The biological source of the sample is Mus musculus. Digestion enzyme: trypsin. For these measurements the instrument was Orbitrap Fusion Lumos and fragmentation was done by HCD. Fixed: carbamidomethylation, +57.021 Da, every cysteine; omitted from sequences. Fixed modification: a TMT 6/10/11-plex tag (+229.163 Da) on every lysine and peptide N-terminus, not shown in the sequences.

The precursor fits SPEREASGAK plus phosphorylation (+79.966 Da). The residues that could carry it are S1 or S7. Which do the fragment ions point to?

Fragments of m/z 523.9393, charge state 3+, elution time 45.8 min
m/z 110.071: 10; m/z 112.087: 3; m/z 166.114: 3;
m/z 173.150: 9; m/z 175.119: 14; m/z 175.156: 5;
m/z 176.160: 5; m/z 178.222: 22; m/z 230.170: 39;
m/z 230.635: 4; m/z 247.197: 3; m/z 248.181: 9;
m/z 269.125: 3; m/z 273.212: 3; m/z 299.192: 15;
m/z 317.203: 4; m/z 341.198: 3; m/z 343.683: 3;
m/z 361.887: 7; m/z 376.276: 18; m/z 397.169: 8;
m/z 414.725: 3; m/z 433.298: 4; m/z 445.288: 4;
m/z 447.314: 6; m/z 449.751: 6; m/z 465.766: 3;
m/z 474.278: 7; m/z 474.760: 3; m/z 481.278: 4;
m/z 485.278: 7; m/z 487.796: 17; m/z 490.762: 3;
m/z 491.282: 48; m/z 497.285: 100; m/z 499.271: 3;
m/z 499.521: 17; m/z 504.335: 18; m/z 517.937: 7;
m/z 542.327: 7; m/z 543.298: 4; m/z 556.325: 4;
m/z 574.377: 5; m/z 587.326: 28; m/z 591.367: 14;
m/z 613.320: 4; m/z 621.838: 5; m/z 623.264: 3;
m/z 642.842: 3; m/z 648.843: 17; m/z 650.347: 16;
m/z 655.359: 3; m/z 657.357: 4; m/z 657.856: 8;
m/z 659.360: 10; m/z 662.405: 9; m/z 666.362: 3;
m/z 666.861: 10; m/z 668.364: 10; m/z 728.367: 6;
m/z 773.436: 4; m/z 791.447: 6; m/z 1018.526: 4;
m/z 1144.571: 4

Answer: S1 (S[+79.9663]PEREASGAK). Modification at S1 explains y9^2 at 587.326, y4 at 591.367 and y5 at 662.405; modification at S7 does not.

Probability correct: 99%
Peak assignments: {"376.276": "y1", "447.314": "y2", "504.335": "y3", "591.367": "y4", "662.405": "y5", "791.447": "y6", "474.278": "y7^2", "587.326": "y9^2", "397.169": "b1", "623.264": "b3", "773.436": "y6-18", "465.766": "y7-17^2", "341.198": "b4-98^2", "491.282": "precursor-98^3", "517.937": "precursor-18^3", "112.087": "imm(R-17)", "230.170": "whole tag"}